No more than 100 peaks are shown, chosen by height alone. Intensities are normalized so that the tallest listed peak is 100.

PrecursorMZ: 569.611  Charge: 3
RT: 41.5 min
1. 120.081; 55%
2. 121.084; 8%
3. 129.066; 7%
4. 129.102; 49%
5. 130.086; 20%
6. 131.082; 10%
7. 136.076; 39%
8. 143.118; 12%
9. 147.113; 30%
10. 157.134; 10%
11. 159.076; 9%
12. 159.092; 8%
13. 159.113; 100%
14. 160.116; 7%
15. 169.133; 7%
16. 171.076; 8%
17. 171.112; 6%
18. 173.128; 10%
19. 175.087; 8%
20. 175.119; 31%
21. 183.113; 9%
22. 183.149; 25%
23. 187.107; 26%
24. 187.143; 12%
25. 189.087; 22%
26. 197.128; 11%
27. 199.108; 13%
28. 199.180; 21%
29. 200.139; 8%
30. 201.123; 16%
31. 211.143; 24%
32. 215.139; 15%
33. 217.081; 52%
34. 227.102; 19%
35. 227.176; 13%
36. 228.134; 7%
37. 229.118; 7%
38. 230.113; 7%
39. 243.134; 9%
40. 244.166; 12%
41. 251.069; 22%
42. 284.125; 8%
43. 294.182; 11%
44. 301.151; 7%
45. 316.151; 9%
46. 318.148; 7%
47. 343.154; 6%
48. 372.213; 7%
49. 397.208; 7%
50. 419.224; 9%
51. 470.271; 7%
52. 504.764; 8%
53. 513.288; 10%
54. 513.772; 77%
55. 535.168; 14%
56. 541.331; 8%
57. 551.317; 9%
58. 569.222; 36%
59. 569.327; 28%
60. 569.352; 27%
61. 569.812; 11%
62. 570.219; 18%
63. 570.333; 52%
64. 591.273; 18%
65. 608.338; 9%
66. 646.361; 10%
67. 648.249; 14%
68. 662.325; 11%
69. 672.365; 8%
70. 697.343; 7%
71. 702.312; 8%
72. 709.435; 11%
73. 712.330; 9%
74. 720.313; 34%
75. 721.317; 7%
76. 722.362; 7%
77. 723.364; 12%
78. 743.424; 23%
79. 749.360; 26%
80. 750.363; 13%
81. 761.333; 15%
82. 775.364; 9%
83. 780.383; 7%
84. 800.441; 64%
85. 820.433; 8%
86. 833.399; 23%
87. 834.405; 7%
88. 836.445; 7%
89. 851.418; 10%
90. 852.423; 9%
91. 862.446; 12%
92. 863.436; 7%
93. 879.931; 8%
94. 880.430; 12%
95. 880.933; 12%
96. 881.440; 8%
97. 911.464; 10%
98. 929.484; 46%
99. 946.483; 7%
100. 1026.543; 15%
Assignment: M[Oxidation]EEEILLLEDQNSK [good]
PTMs: oxidation on M1; Chemical formula: C71H119N17O29S; Matched intensity: 15%; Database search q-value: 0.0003
Ions assigned: 129.10: y1-H2O, 130.09: y1-NH3, 147.11: y1, 230.11: y4-NH3 2+, 535.17: b4, 591.27: y5, 648.25: b5, 697.34: b6-CH4SO, 702.31: y6-H2O, 720.31: y6, 721.32: y6 iso1, 761.33: b6, 833.40: y7, 834.41: y7 iso1, 946.48: y8

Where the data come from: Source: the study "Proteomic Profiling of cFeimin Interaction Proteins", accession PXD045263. Organism: Homo sapiens. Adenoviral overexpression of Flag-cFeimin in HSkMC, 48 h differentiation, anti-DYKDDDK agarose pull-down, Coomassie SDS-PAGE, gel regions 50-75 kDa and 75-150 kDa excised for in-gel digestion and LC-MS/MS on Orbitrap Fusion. Sample conditions: strain: HSkMC; material: skeletal muscle cells; genotype: overexpression of Flag-tagged cFeimin; treatment: adenoviral infection; bait Flag-cFeimin; time: 48 h differentiation; extract: anti-Flag (DYKDDDK) agarose pull-down; fraction: gel region 75-150 kDa. Protease: trypsin. Fragment spectra were generated by HCD and measured on Orbitrap Fusion.